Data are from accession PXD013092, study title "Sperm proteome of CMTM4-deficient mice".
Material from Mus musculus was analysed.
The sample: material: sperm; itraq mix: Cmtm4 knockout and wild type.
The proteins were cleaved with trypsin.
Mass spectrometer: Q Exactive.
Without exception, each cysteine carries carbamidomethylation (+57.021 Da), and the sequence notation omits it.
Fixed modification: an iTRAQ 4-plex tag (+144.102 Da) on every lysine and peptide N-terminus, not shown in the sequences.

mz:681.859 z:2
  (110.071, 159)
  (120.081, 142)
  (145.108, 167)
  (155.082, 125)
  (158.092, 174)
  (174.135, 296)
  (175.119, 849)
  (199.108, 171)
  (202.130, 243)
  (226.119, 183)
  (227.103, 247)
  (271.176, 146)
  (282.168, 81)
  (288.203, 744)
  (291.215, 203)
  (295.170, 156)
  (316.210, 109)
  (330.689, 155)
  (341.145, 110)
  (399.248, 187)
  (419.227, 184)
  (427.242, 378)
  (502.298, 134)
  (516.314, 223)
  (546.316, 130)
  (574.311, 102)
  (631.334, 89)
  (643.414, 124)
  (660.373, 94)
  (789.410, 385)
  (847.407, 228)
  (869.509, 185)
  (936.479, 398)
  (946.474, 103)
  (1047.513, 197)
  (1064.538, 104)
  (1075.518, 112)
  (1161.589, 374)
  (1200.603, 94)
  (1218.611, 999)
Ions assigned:
| m/z | ion |
|---|---|
| 175.119 | y1 |
| 288.203 | y2 |
| 936.479 | y8 |
| 789.410 | y7 |
| 427.242 | b3 |
| 1161.589 | y10 |
| 174.135 | a1 |
| 202.130 | b1 |
| 847.407 | b7 |
| 516.314 | y4 |
| 1047.513 | y9-NH3 |
| 399.248 | a3 |
| 226.119 | PQ internal |
| 158.092 | y1-NH3 |
| 145.108 | tag ion |
| 271.176 | y2-NH3 |
| 120.081 | Imm-F |
| 546.316 | a4 |
| 1075.518 | b9 |
| 1064.538 | y9 |
| 946.474 | b8 |
| 574.311 | b4 |
| 631.334 | b5 |
ID: GPQFGSEVELR, probability 99%
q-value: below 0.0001
Organism: Mus musculus
Precursor neutral mass: 1361.703 Da
Order taken from the database: S6-E7